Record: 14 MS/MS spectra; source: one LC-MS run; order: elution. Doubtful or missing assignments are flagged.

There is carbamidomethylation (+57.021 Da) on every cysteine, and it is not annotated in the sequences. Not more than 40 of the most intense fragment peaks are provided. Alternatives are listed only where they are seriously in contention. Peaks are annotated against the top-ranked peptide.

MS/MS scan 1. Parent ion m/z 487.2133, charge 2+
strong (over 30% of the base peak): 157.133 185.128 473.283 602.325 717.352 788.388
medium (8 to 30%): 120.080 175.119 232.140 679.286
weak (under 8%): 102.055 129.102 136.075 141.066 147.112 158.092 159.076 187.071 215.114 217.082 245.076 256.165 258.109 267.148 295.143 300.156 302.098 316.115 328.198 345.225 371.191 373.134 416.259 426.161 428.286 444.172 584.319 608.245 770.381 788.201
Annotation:
y1 175.119
y5 608.245
y6 679.286
b2 295.143
y1-17 158.092
a2 267.148
immonium F 120.080
Call: FFASCADR (prob. 90%)
Apparently also in the isolation window: ALADEGAIGR, charge 2, m/z 486.76; its peaks: b2 185.128, y2 232.140, b3 256.165, y3 345.225, b4 371.191, y4 416.259, y5 473.283, y6 602.325, y7 717.352, y8 788.388

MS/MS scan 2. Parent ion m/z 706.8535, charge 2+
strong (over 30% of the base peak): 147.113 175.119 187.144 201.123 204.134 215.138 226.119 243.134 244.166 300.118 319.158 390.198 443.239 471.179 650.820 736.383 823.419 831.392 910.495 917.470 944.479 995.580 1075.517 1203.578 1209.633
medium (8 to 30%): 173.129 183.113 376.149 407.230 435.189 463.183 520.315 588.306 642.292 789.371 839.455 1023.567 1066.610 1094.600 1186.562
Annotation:
y1 147.113
y6 736.383
y7 823.419
b2 201.123
b2-18 183.113
a2 173.129
Call: VTLEM[Oxidation]SPYDLTK (prob. 90%)
Apparently also in the isolation window: IPQMLNEQGLDR, charge 2, m/z 707.36; its peaks: y1 175.119, y5 588.306, y7 831.392, y8 944.479, y9 1075.517, y10 1203.578

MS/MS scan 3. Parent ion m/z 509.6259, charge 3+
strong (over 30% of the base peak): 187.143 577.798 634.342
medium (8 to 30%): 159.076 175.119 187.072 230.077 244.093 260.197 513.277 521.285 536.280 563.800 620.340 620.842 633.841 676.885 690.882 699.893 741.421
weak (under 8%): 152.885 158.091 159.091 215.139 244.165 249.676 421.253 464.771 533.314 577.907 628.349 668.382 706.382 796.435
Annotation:
y2 260.197
y3^2 187.143
b4 513.277
b9^2 577.798
b10^2 634.342
b11^2 690.882
Call: NRLEQLRDEILK (prob. 90%)

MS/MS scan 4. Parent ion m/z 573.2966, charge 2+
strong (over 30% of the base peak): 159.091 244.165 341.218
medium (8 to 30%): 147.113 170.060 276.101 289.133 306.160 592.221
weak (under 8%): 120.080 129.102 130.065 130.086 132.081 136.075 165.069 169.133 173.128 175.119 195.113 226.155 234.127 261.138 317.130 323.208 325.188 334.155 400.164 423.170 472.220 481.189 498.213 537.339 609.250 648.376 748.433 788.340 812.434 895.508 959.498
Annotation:
y1 147.113
y2 244.165
y3 341.218
y5 537.339
y7 812.434
y8 959.498
b2 334.155
b3 481.189
b4 609.250
y1-18 129.102
y1-17 130.086
y2-18 226.155
y3-18 323.208
y6-17 648.376
y7-64 748.433
y8-64 895.508
b4-17 592.221
b6-17 788.340
a2 306.160
internal PP 195.113
internal M[Oxidation]Q 276.101
internal QPV 325.188
internal FM[Oxidation]Q 423.170
internal M[Oxidation]QPV 472.220
immonium F 120.080
immonium W 159.091
Call: WFM[Oxidation]QPVPPK (prob. 99%)

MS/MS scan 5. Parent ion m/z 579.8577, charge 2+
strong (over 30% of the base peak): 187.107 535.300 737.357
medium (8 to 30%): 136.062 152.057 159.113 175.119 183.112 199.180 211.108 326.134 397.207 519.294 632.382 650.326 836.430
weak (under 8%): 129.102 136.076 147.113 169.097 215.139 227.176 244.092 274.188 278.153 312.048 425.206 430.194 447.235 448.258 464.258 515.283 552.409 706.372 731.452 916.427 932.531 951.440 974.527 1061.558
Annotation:
y1 147.113
y8 706.372
y10 932.531
b2 227.176
y1-18 129.102
y2-17 187.107
a2 199.180
Call: IILITGISGSGK (prob. 90%)
Apparently also in the isolation window: VSDQVIAGLMK, charge 2, m/z 580.82; its peaks: y2 278.153, b4 430.194, y4 448.258, y5 519.294, y6 632.382, y7 731.452

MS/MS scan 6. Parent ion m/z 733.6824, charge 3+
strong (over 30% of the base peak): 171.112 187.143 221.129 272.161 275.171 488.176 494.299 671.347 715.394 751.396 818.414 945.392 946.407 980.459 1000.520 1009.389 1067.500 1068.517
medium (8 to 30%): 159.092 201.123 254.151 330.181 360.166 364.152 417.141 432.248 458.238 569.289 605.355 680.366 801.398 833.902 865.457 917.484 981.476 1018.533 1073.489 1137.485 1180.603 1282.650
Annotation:
y9 1009.389
y10 1137.485
b2 171.112
b3 272.161
y9-64 945.392
y10-64 1073.489
b3-18 254.151
Call: GITFDTGGISLKPGEGMDEM[Oxidation]K (prob. 30%); GITFDTGGISLKPGEGM[Oxidation]DEMK (prob. 30%)
These differ only in where the modification sits.
Apparently also in the isolation window: KAGSQAQFVTLSNNAADSFIK, charge 3, m/z 733.05; its peaks: y4 494.299, b7 671.347, y6 680.366, y7 751.396, b8 818.414, b9 917.484, b10 1018.533

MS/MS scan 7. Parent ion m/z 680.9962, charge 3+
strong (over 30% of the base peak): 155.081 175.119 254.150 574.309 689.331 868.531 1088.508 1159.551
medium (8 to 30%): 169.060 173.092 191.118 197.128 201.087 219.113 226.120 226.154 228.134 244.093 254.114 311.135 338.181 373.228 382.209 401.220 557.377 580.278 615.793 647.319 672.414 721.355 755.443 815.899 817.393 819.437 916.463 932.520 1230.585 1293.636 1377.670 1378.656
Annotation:
y11 1293.636
y11^2 647.319
b2-18 169.060
Call: EGELTAFADDDFKLDQVK (prob. 60%)

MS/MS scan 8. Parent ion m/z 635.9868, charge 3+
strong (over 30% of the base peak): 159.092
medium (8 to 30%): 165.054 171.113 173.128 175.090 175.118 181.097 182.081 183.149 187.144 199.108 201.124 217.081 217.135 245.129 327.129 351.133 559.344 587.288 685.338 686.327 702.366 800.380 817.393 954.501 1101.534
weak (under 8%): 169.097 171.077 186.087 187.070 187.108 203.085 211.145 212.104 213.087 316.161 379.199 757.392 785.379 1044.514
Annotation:
y5 559.344
b2 203.085
a2 175.090
Call: AMGEDSLM[Oxidation]FLVHPTLTK (prob. 60%)

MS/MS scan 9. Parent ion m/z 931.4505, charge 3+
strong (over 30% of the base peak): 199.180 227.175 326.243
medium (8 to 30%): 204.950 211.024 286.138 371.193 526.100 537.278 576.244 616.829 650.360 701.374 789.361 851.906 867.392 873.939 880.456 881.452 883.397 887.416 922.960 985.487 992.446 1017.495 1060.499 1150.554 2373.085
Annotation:
y5 537.278
y6 650.360
y8 880.456
y16^2 883.397
b2 227.175
b3 326.243
a2 199.180
internal LGD 286.138
internal EIGA 371.193
Call: LLVLGDMGEVGDQGPM[Oxidation]FHTEIGAYAR (prob. 85%); LLVLGDM[Oxidation]GEVGDQGPMFHTEIGAYAR (prob. 5%)
These differ only in where the modification sits.

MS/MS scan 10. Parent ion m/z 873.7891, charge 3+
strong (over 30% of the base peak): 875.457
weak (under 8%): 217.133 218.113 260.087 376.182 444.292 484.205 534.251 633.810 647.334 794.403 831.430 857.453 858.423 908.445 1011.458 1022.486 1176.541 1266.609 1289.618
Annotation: -
Call: RIGSGTLNEAVVFVDDDVSNIGTIK (prob. 60%)

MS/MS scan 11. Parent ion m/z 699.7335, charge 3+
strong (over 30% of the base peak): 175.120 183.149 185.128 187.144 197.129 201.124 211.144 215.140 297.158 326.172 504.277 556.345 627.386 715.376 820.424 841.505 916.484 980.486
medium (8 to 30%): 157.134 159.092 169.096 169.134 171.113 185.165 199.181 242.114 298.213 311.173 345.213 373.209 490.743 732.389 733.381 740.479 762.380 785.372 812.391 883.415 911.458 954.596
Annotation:
y5 556.345
y6 627.386
y7 740.479
y8 841.505
y9 954.596
b4 373.209
b3-18 242.114
a4 345.213
internal PAQ 297.158
Call: TTGIVVDGVSDVLTLAPAQIK (prob. 90%)

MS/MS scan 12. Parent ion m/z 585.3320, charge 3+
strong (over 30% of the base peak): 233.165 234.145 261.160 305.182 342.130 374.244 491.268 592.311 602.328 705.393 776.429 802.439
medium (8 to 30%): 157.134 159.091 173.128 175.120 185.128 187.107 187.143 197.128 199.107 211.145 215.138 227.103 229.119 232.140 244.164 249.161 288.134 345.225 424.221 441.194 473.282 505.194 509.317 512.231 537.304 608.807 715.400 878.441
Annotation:
y1 175.120
y2 232.140
y3 345.225
y4 473.282
y5 602.328
y6 715.400
y7 802.439
b4-17 424.221
Call: QLQAVLDALSIEQLGR (prob. 90%)

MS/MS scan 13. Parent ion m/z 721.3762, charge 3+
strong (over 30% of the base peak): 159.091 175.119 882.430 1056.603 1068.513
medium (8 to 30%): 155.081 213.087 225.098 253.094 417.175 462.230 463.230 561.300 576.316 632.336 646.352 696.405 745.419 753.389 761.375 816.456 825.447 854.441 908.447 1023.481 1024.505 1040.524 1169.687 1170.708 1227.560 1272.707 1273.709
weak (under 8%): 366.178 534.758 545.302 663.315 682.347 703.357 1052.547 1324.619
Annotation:
y1 175.119
y5 545.302
y6 646.352
y7 761.375
y8 908.447
y9 1023.481
y11 1227.560
y12 1324.619
Call: VLGNLLEVPGFDFDTAEAVR (prob. 90%)

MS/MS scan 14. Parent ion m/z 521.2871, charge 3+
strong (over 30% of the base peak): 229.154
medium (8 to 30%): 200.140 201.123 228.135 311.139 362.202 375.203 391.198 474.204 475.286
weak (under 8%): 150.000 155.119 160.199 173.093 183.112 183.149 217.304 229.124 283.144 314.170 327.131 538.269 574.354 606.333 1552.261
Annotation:
y4 362.202
y5 475.286
y6 574.354
b3 314.170
y2-18 200.140
y2-17 201.123
a2 173.093
Call: EALEAVVEFVIGSAK (prob. 90%)

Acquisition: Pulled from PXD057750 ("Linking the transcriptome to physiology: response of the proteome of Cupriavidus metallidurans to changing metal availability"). The sample under study is from Cupriavidus metallidurans CH34. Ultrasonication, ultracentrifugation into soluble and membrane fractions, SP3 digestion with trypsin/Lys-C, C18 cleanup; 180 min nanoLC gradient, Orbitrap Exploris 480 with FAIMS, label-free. Sample conditions: medium: Tris-buffered mineral salt medium with sodium gluconate. The digesting enzyme was trypsin. How were the spectra acquired? On Orbitrap Exploris 480, using HCD.